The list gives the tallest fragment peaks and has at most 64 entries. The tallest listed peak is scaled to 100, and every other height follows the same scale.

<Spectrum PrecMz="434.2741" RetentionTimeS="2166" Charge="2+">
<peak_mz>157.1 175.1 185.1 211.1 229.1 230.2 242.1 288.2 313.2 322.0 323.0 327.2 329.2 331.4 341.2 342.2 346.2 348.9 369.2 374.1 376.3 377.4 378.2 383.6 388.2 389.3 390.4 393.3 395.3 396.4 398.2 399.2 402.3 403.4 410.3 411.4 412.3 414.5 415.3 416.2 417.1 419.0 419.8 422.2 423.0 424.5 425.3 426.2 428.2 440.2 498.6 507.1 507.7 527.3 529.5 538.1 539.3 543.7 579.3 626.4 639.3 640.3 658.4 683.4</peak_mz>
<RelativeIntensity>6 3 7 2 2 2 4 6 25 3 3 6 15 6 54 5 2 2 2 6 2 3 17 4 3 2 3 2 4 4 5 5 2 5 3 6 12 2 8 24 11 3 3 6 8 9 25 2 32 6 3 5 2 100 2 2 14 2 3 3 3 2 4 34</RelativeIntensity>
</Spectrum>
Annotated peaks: 175.1 y1, 329.2 y3, 428.2 y4, 527.3 y5, 626.4 y6, 683.4 y7, 185.1 b2, 242.1 b3, 341.2 b4, 440.2 b5, 539.3 b6, 422.2 b5-18, 313.2 a4, 412.3 a5, 425.3 precursor-18(2+)
Best hit: ALGVVVPGR 99%
Error: -0.2 ppm
Bond coverage: 6 of 8
Order not shown by the fragments: A1-L2, P7-G8

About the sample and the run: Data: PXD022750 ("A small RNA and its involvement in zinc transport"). Organism of origin: Haloferax volcanii. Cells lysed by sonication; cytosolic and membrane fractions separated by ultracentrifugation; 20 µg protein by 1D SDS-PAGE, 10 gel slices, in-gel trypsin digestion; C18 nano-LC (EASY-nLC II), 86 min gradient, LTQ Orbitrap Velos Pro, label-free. Experimental condition: strain: H66; genotype: wild type; material: cells; extract: cytosolic fraction; medium: Hv-Ca medium with uracil; time: exponential phase (OD650 0.6-0.74). Proteolysis: trypsin. Run on LTQ Orbitrap Velos, fragmented with CID. MS2 resolution: low (0.5 m/z tolerance).